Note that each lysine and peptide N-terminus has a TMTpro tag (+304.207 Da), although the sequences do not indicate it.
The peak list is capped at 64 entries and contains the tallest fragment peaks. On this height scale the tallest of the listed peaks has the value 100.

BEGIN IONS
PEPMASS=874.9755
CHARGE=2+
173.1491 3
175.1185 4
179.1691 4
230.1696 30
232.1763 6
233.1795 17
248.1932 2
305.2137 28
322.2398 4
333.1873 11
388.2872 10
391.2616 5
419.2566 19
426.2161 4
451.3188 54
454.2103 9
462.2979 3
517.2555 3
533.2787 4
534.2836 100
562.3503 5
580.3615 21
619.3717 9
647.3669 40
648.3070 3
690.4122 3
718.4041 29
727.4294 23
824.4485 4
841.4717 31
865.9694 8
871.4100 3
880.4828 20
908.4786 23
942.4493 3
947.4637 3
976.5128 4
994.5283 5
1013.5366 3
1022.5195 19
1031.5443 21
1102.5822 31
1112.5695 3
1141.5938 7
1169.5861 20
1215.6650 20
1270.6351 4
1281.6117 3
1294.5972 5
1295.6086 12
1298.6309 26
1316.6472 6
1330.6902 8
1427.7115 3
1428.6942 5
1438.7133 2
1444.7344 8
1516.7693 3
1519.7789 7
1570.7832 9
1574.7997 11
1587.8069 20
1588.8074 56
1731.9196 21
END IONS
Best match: NDIAW[Trp->Kynurenin]NFEK
Probability: 0.90
Molecular formula: C67[13C]14H123N15[15N]4O23; Theoretical neutral mass: 1747.9390 Da; Mass error: -1.5 ppm; Cleavages seen: 8 of 8; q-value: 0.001; Protein: Glutathione peroxidase 1 (Gpx1, P11352); Taxon: Mus musculus; Neutral mass: 1747.936 Da; Order not fixed by the main ion series: none
Fragment annotation:
451.3188: y1
580.3615: y2
727.4294: y3
841.4717: y4
1031.5443: y5
1102.5822: y6
1215.6650: y7
1330.6902: y8
419.2566: b1
534.2836: b2
647.3669: b3
718.4041: b4
908.4786: b5
1022.5195: b6
1169.5861: b7
1298.6309: b8
562.3503: y2-H2O
824.4485: y4-NH3
1013.5366: y5-H2O
517.2555: b2-NH3
1281.6117: b8-NH3
391.2616: a1
619.3717: a3
690.4122: a4
880.4828: a5
994.5283: a6
1141.5938: a7
1270.6351: a8
865.9694: prec-H2O++
305.2137: intact tag

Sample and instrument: The biological material was derived from Mus musculus. The sample: strain: C57BL/6J; genotype: wild type; mixed in run: ages 6, 15, 24 and 30 months. Digestion of the proteins employed trypsin. Measurements were performed with Orbitrap Fusion Lumos as the instrument.